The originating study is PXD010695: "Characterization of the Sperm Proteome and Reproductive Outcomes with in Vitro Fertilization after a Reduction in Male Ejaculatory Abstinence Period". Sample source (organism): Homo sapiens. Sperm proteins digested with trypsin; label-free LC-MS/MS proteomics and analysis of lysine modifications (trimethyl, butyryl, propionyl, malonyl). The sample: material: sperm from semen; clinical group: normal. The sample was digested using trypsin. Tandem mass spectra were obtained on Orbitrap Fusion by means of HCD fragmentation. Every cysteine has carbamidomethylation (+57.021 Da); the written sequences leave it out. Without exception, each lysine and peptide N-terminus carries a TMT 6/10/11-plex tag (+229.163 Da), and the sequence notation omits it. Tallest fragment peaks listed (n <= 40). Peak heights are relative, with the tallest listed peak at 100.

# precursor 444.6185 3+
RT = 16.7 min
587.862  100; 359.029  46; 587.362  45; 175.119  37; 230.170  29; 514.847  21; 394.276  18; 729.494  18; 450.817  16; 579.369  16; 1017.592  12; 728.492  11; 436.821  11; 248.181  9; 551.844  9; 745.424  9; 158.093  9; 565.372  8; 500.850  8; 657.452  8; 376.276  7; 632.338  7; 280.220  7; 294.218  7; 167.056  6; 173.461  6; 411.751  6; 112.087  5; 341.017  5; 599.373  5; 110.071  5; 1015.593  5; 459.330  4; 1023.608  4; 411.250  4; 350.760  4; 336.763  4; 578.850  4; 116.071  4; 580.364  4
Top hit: KLSLQER
P(correct): 0.99
PTMs: only the fixed ones; Formula: C53[13C]8H108N14[15N]2O16; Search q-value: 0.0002; Neutral mass: 1330.834 Da; Order taken from the database: none
Labelled peaks:
y1+ 175.119
whole tag 230.170
b5++ 514.847
b3++ 394.276
b4++ 450.817
b6++ 579.369
y6+ 745.424
y1-NH3+ 158.093
y5+ 632.338
b1++ 294.218
Imm-R-NH3 112.087
b2++ 350.760